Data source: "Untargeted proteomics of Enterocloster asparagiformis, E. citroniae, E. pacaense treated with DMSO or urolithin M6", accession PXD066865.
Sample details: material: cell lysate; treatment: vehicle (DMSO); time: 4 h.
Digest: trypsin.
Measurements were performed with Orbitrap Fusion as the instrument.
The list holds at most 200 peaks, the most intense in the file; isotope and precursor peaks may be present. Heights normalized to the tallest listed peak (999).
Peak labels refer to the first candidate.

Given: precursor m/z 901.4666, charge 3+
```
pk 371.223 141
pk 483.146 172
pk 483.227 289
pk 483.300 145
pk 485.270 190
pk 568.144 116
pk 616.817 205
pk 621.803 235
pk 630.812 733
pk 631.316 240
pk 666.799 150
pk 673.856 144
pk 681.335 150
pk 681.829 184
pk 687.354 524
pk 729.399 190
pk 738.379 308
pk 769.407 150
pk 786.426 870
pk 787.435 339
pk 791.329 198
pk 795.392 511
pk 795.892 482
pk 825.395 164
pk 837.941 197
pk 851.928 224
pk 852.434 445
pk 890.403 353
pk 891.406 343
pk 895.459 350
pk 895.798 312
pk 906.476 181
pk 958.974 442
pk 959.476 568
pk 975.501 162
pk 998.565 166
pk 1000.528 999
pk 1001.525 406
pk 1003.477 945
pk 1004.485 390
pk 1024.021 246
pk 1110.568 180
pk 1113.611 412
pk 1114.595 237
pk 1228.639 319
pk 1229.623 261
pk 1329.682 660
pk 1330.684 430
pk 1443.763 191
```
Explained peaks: 786.43 = y8, 1000.53 = y10 +VD, 1113.61 = y11 +I, 1228.64 = y12 +D, 1329.68 = y13 +T, 791.33 = b7, 890.40 = b8 +V, 1003.48 = b9 +I, 630.81 = b11++ +KE, 687.35 = b12++ +I, 795.39 = b14++ +TD, 851.93 = b15++ +I, 958.97 = b17++ +VD, 769.41 = y8-NH3, 621.80 = b11-H2O++, 895.46 = precursor-H2O+++, 631.32 = b11++ iso1, 787.44 = y8 iso1, 795.89 = b14++ iso1, 852.43 = b15++ iso1, 891.41 = b8 iso1, 895.80 = precursor-H2O+++ iso1, 959.48 = b17++ iso1, 1001.53 = y10 iso1, 1004.49 = b9 iso1, 1330.68 = y13 iso1
Matches:
#1 EGRDFGEVIKEITDIVDGPISGEVK | fairly confident
Mods: none
Calculated mass: 2701.3810 Da
Cleavages seen: 9 of 24
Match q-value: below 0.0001
From protein: Probable transaldolase (tal, C0CUV8)
Taxon: [Clostridium] asparagiforme
Measured neutral mass: 2701.378 Da